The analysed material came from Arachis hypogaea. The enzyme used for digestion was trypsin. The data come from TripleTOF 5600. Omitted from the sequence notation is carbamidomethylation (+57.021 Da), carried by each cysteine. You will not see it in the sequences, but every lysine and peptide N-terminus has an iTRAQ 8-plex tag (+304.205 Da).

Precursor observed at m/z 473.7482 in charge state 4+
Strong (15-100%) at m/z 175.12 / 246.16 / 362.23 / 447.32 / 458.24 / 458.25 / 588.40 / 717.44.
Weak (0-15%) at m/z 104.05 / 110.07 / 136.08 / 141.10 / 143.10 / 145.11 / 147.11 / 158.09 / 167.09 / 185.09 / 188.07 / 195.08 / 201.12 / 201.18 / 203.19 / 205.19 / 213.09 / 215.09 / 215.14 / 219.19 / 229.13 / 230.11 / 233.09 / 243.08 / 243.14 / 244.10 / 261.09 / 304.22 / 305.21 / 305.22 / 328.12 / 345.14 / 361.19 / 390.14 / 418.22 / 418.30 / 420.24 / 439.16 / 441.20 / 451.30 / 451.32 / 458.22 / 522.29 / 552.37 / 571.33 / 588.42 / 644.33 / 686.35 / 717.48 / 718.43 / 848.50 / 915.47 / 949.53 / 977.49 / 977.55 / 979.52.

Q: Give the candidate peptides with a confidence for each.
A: {"GIIEMETQDIPDAR": "almost certain"}

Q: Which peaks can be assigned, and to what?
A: 104.05 imm. M; 158.09 y1-NH3; 175.12 y1; 185.09 internal-PD-CO; 213.09 internal-PD; 229.13 y2-NH3; 243.14 internal-IE; 244.10 internal-QD; 246.16 y2; 261.09 internal-EM; 305.22 whole tag; 361.19 y3; 362.23 b1; 441.20 y4-NH3; 447.32 a2; 458.24 y4; 571.33 y5; 588.40 b3; 686.35 y6; 717.44 b4; 848.50 b5; 915.47 y8; 949.53 a6; 977.55 b6

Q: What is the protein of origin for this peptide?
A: ATP synthase 24 kDa subunit, mitochondrial (Ahy_A03g011981, A0A445DS79), residues 106 to 119; it is shared, with other genes numbering 1.

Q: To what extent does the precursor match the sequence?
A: Against the calculated m/z of 473.7489, the error is -1.4 ppm.

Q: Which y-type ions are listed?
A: y1, y2, y3, y4, y5, y6 and y8.

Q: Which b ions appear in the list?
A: b1, b3, b4, b5 and b6.